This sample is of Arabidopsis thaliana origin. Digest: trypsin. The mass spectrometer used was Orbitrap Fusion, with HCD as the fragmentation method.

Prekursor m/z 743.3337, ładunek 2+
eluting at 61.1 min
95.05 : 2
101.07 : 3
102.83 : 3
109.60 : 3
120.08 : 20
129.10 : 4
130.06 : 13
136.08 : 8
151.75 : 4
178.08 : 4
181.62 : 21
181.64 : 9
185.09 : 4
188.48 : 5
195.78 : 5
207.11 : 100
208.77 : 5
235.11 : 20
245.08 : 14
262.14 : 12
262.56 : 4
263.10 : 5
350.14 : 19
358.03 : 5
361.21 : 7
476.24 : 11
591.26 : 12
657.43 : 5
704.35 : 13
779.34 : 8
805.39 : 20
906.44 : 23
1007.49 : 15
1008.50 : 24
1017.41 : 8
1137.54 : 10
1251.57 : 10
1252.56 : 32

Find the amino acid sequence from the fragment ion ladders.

A precursor at m/z 743.3337 with charge 2+ means a neutral mass of 1484.653 Da.

y ions: C-terminus first, starting mass water plus a proton (19.018):
y2 262.14: +243.12 = a gap that may be D + K, or R + S (this step gives no order)
y3 361.21: +99.07 = V
y4 476.24: +115.03 = D
y5 591.26: +115.02 = D
y6 704.35: +113.09 = L/I
y7 805.39: +101.04 = T
y8 906.44: +101.05 = T
y9 1007.49: +101.05 = T
y11 1251.57: +244.08 = a gap that may be D + E, or M(+15.99) + P (this step gives no order)
MH+ minus the last y ion: 234.09 = a gap that may be A + Y, or F + S (this step gives no order)

b ions, from the N-terminus, starting at a proton (1.007):
b2 235.11: +234.10 = a gap that may be A + Y, or F + S, or H + P (this step gives no order)
b3 350.14: +115.03 = D

Between the cleavages of b 350.14 and y 1007.49, by the precursor mass: 129.04 = E

Putting the steps together: (234.10 Da)DETTTLDDV(243.12 Da). This is not a full sequence. Mass does not tell L from I, so L stands for either.

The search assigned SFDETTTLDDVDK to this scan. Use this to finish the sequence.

SF accounts for the 234.10 gap (calc. 234.100).
DK accounts for the 243.12 gap (calc. 243.122).
Whole peptide: calculated 1484.652 Da, measured 1484.653.

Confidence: almost certain
Fragment assignments: imm. F at 120.08, y1-H2O at 129.10, a2 at 207.11, b2 at 235.11, internal DE at 245.08, y2 at 262.14, internal FD at 263.10, b3 at 350.14, y3 at 361.21, y4 at 476.24, y5 at 591.26, y6 at 704.35, y7 at 805.39, y8 at 906.44, y9 at 1007.49, y11 at 1251.57